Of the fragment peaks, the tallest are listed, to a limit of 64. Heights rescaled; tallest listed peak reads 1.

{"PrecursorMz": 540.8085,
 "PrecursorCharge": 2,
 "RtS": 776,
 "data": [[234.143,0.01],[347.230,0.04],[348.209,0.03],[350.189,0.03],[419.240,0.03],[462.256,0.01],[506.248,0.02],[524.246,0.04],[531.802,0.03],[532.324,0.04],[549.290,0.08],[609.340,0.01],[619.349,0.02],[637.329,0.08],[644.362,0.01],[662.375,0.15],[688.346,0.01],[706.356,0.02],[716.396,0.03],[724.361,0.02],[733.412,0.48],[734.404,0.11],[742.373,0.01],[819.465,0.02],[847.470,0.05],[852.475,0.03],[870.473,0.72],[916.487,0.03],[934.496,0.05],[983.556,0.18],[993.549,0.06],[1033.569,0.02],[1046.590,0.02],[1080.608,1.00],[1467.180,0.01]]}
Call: PLHAISDLSK
Match probability: 0.99
Also possible: -
Molecular formula: C48H81N13O15 | Calculated monoisotopic mass: 1079.5975 Da | Mass error: +4.6 ppm | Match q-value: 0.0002 | From protein: H(+)-transporting two-sector ATPase (AM587_10013361, W2I7V0) | Protein positions: 101-110 | Organism: Phytophthora nicotianae | Measured neutral mass: 1079.602 Da | Order not shown by the fragments: none
Labelled peaks: 234.143 -> y2; 347.230 -> y3; 462.256 -> y4; 549.290 -> y5; 662.375 -> y6; 733.412 -> y7; 870.473 -> y8; 983.556 -> y9; 348.209 -> b3; 419.240 -> b4; 532.324 -> b5; 619.349 -> b6; 847.470 -> b8; 934.496 -> b9; 644.362 -> y6-H2O; 716.396 -> y7-NH3; 916.487 -> b9-H2O; 531.802 -> prec-H2O++; 1080.608 -> prec

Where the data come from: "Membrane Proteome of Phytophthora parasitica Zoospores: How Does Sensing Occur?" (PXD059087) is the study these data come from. Species of origin: Phytophthora nicotianae. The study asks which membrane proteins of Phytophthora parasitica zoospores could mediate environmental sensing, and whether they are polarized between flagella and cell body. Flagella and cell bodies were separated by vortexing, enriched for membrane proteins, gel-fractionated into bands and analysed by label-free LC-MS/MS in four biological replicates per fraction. enzyme=trypsin. Which instrument? timsTOF Pro.